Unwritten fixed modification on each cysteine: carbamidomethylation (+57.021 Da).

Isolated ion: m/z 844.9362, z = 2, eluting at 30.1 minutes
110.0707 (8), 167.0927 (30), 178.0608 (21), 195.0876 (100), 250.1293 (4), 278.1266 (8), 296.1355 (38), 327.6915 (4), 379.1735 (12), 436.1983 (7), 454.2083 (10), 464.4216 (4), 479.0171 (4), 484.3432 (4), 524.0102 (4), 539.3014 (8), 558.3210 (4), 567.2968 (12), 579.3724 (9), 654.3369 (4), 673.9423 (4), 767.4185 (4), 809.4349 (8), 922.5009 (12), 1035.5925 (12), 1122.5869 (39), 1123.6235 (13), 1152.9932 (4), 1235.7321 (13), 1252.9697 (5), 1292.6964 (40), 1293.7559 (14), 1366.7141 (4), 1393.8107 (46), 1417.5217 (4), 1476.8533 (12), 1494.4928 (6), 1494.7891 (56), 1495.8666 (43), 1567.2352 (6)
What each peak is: {"y4": 579.3724, "y9": 1122.5869, "y11": 1292.6964, "y13": 1494.7891, "b2": 195.0876, "b3": 296.1355, "b5": 454.2083, "b6": 567.2968, "b8": 767.4185, "b3-H2O": 278.1266, "b4-H2O": 379.1735, "b5-H2O": 436.1983, "a2": 167.0927, "imm(H)": 110.0707}
Ranked matches: {"GHTTGLSLNNDRLYK": "99%"}
Theoretical neutral mass: 1687.8642 Da | Mass error: -3.7 ppm | Share of listed intensity explained: 58% | Backbone bonds with an ion: 7 of 14 | Taxon: Homo sapiens | Neutral mass: 1687.858 Da | Residues whose order the peaks leave open: G1-H2, S7-L8, N9-D11, R12-K15

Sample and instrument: The sample is from Homo sapiens. Enzyme used for proteolysis: trypsin. The technique used to fragment the peptides was HCD.